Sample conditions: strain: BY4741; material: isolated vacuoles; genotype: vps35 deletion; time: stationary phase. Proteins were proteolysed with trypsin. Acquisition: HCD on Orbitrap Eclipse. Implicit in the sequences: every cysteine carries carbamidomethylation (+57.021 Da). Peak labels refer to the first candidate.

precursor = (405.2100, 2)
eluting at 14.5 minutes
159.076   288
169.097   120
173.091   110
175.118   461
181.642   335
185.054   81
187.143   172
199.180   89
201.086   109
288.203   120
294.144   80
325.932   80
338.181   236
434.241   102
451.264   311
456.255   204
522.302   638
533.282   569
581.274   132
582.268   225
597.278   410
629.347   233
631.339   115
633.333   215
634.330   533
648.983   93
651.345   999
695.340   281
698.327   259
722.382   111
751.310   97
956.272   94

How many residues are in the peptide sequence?
7 amino acid residues.

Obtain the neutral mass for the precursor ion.
It comes to 808.405 Da, via (m/z − 1.00728) × 2.

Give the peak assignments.
y1	175.118
y2	288.203
y3	451.264
y4	522.302
y5	651.345
y6	722.382
b2	159.076
y3-17	434.241
y5-18	633.333
int. AE-28	173.091
int. AE	201.086

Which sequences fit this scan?
SAEAYLR [99%]

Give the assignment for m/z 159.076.
At m/z 159.076 the ion is b2, which denotes the first 2 residues (SA), charge 1+.

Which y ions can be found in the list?
y1, y2, y3, y4, y5 and y6.